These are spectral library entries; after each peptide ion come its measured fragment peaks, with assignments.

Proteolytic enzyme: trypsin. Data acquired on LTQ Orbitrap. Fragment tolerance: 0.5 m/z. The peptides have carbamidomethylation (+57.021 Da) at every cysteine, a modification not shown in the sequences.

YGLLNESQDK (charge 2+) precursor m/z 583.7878
m/z = 221.05 | height = 13.3 | ann = b2 / m/z = 262.35 | height = 5.9
m/z = 272.36 | height = 6.1 / m/z = 280.18 | height = 10.5
m/z = 289.13 | height = 12.3 / m/z = 334.04 | height = 13.4 | ann = b3
m/z = 419.32 | height = 18.0 | ann = a4 / m/z = 439.29 | height = 8.0
m/z = 447.27 | height = 17.4 | ann = b4 / m/z = 458.43 | height = 5.7
m/z = 473.95 | height = 8.8 | ann = y8^2+ / m/z = 477.28 | height = 20.3 | ann = y4
m/z = 515.75 | height = 6.1 / m/z = 516.43 | height = 8.5
m/z = 523.18 | height = 5.9 / m/z = 566.34 | height = 12.6
m/z = 574.63 | height = 32.8 | ann = precursor-H2O^2+ / m/z = 575.43 | height = 16.4
m/z = 606.17 | height = 15.3 | ann = y5 / m/z = 607.12 | height = 11.3
m/z = 613.69 | height = 13.1 / m/z = 614.45 | height = 39.8
m/z = 630.97 | height = 6.4 / m/z = 672.93 | height = 9.2
m/z = 680.32 | height = 12.1 / m/z = 681.49 | height = 7.3
m/z = 686.66 | height = 7.0 / m/z = 690.22 | height = 7.9 | ann = b6
m/z = 702.48 | height = 6.8 / m/z = 703.28 | height = 5.9
m/z = 719.69 | height = 13.8 / m/z = 720.32 | height = 100.0 | ann = y6
m/z = 721.37 | height = 21.3 | ann = y6 isotope / m/z = 779.35 | height = 5.8
m/z = 833.40 | height = 67.0 | ann = y7 / m/z = 834.45 | height = 10.8 | ann = y7 isotope
m/z = 888.16 | height = 6.7 / m/z = 923.38 | height = 15.6
m/z = 946.45 | height = 17.5 | ann = y8 / m/z = 1003.54 | height = 12.5 | ann = y9
Reliability: 99%

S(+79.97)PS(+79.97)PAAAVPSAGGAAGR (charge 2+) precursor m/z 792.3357
m/z = 436.39 | height = 12.1 / m/z = 479.32 | height = 29.0
m/z = 516.86 | height = 11.6 / m/z = 569.57 | height = 13.5
m/z = 573.27 | height = 37.6 | ann = b6-H3PO4 / m/z = 611.39 | height = 13.9
m/z = 612.95 | height = 18.9 / m/z = 616.52 | height = 11.6
m/z = 621.59 | height = 12.3 / m/z = 637.06 | height = 12.7
m/z = 644.21 | height = 30.6 | ann = b7-H3PO4 / m/z = 645.35 | height = 100.0
m/z = 646.40 | height = 12.8 / m/z = 653.13 | height = 15.2 | ann = b6-H2O
m/z = 664.61 | height = 10.4 / m/z = 668.37 | height = 10.4
m/z = 683.31 | height = 11.6 / m/z = 725.44 | height = 25.9 | ann = y9-H2O
m/z = 726.42 | height = 15.2 | ann = y9-H2O isotope / m/z = 727.72 | height = 11.8
m/z = 731.91 | height = 14.3 / m/z = 732.95 | height = 28.5
m/z = 734.53 | height = 14.3 / m/z = 774.63 | height = 20.3
m/z = 779.45 | height = 24.5 / m/z = 782.73 | height = 42.1
m/z = 816.15 | height = 12.5 / m/z = 841.16 | height = 23.8
m/z = 842.55 | height = 40.4 | ann = y10 / m/z = 873.66 | height = 12.2
m/z = 913.65 | height = 76.8 | ann = y11 / m/z = 916.77 | height = 12.6
m/z = 984.54 | height = 16.3 | ann = y12 / m/z = 988.24 | height = 15.1
m/z = 1034.25 | height = 12.4 / m/z = 1101.65 | height = 10.7
m/z = 1117.66 | height = 20.7 / m/z = 1132.41 | height = 15.5
m/z = 1152.47 | height = 11.5 | ann = y14 / m/z = 1281.65 | height = 14.6 | ann = b14
Reliability: 99%

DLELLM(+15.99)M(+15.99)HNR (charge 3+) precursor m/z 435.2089
m/z = 183.31 | height = 1.4 / m/z = 201.17 | height = 14.2 | ann = a2
m/z = 202.18 | height = 1.5 / m/z = 211.04 | height = 1.9
m/z = 229.16 | height = 9.6 | ann = b2 / m/z = 312.14 | height = 2.2
m/z = 321.13 | height = 2.5 / m/z = 321.90 | height = 1.8
m/z = 322.93 | height = 2.8 / m/z = 325.05 | height = 2.5
m/z = 348.10 | height = 1.0 / m/z = 360.62 | height = 6.1 | ann = y5^2+
m/z = 372.72 | height = 1.1 / m/z = 417.25 | height = 19.3 | ann = y6^2+
m/z = 422.66 | height = 3.9 / m/z = 423.34 | height = 2.8
m/z = 424.93 | height = 2.4 / m/z = 425.77 | height = 1.3
m/z = 426.38 | height = 1.4 / m/z = 428.62 | height = 1.2
m/z = 471.12 | height = 2.0 / m/z = 473.91 | height = 40.5 | ann = y7^2+
m/z = 506.23 | height = 1.6 / m/z = 529.38 | height = 14.4 | ann = y8-H2O^2+
m/z = 538.46 | height = 100.0 | ann = y8^2+ / m/z = 599.87 | height = 1.5
m/z = 600.70 | height = 2.0 / m/z = 759.36 | height = 1.1
Reliability: 99%

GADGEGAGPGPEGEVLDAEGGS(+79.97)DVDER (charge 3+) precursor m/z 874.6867
m/z = 304.19 | height = 39.2 | ann = y2 / m/z = 419.26 | height = 51.2 | ann = y3
m/z = 522.47 | height = 16.7 | ann = y9^2+ / m/z = 540.21 | height = 40.5 | ann = b7-H2O
m/z = 558.29 | height = 41.3 | ann = b7 / m/z = 615.29 | height = 41.6 | ann = b8
m/z = 671.86 | height = 18.8 | ann = y12^2+ / m/z = 800.32 | height = 19.1 | ann = y6
m/z = 808.52 | height = 18.5 / m/z = 816.38 | height = 33.8 | ann = y8-H3PO4
m/z = 855.08 | height = 63.3 | ann = b19^2+ / m/z = 857.39 | height = 26.8 | ann = y7
m/z = 912.36 | height = 26.8 | ann = b21^2+ / m/z = 914.35 | height = 92.0 | ann = y8
m/z = 915.40 | height = 29.4 | ann = y8 isotope / m/z = 927.87 | height = 24.0 | ann = y17^2+
m/z = 983.81 | height = 61.1 / m/z = 995.43 | height = 18.7 | ann = b12 or b22^2+
m/z = 1004.54 | height = 28.9 | ann = y19^2+ / m/z = 1032.99 | height = 84.3 | ann = y20^2+
m/z = 1033.63 | height = 100.0 / m/z = 1034.38 | height = 19.9
m/z = 1039.22 | height = 19.2 / m/z = 1053.74 | height = 43.4 | ann = b24-H3PO4^2+
m/z = 1097.04 | height = 27.1 | ann = y22^2+ / m/z = 1097.64 | height = 24.4
m/z = 1102.65 | height = 88.1 | ann = b24^2+ / m/z = 1103.27 | height = 31.6
m/z = 1111.05 | height = 24.2 | ann = b25-H3PO4^2+ / m/z = 1151.67 | height = 21.0
m/z = 1159.73 | height = 21.6 / m/z = 1175.64 | height = 17.2 | ann = b26-H3PO4^2+
m/z = 1181.40 | height = 20.7 / m/z = 1224.53 | height = 54.1 | ann = b26^2+
m/z = 1229.28 | height = 17.1 / m/z = 1279.60 | height = 22.5
m/z = 1393.55 | height = 35.1 | ann = b16 / m/z = 1394.64 | height = 16.3 | ann = b16 isotope
m/z = 1579.75 | height = 31.6 | ann = b18 / m/z = 1709.68 | height = 17.3
Reliability: 99%

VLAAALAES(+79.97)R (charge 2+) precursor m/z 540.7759
m/z = 213.24 | height = 17.2 | ann = b2 / m/z = 244.23 | height = 21.6 | ann = y2-H3PO4
m/z = 342.29 | height = 26.4 | ann = y2 / m/z = 355.20 | height = 16.4 | ann = b4
m/z = 373.10 | height = 13.8 | ann = y3-H3PO4 / m/z = 398.15 | height = 44.3
m/z = 401.04 | height = 19.3 / m/z = 426.34 | height = 65.9 | ann = b5
m/z = 466.67 | height = 35.1 / m/z = 484.19 | height = 30.7
m/z = 518.40 | height = 47.9 / m/z = 523.38 | height = 28.1
m/z = 528.86 | height = 34.2 / m/z = 529.75 | height = 18.2
m/z = 531.34 | height = 89.1 / m/z = 532.02 | height = 84.6 | ann = precursor-H2O^2+
m/z = 557.42 | height = 24.0 | ann = y5-H3PO4 / m/z = 571.87 | height = 15.4
m/z = 573.23 | height = 24.7 / m/z = 589.44 | height = 21.8
m/z = 604.19 | height = 15.3 / m/z = 608.29 | height = 17.1
m/z = 610.45 | height = 47.5 | ann = b7 / m/z = 628.48 | height = 15.9 | ann = y6-H3PO4
m/z = 638.88 | height = 18.7 / m/z = 655.26 | height = 46.9 | ann = y5
m/z = 665.84 | height = 21.6 / m/z = 678.96 | height = 14.2
m/z = 703.41 | height = 14.0 / m/z = 723.19 | height = 13.9
m/z = 726.30 | height = 31.3 | ann = y6 / m/z = 736.62 | height = 44.5
m/z = 737.42 | height = 42.0 / m/z = 739.37 | height = 18.5 | ann = b8
m/z = 770.48 | height = 20.8 | ann = y8-H3PO4 / m/z = 797.32 | height = 33.8 | ann = y7
m/z = 801.30 | height = 17.5 / m/z = 868.46 | height = 100.0 | ann = y8
m/z = 895.66 | height = 16.1 / m/z = 914.44 | height = 18.4
Reliability: 99%